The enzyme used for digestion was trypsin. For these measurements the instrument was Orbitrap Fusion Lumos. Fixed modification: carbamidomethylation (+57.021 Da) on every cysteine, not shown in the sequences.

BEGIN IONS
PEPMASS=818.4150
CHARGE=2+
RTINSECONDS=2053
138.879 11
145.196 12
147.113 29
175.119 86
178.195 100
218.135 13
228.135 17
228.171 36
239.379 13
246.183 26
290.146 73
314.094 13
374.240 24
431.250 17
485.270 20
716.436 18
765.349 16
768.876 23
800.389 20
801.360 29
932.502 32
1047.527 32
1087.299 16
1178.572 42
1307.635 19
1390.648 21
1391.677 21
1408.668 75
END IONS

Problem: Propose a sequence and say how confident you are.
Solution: VKTEMDSETLQQVK (99%)

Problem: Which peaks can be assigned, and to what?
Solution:
- y_12, 1408.668
- y_10, 1178.572
- b_2, 228.171
- y_9, 1047.527
- y_8, 932.502
- y_1, 147.113
- y_2, 246.183
- y_3, 374.240
- y_13 2+, 768.876
- b_12, 1390.648
- y_4-NH3, 485.270
- y_11, 1307.635
- y_6, 716.436
- internal-QV, 228.135

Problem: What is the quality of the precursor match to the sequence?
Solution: m/z calculated: 818.4165. Resulting error: -1.9 ppm.

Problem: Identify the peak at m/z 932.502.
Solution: m/z 932.502 = y_8; the last 8 residues (SETLQQVK), charge 1+.

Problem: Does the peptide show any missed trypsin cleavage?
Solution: Missed cleavage count: 1; located after K2.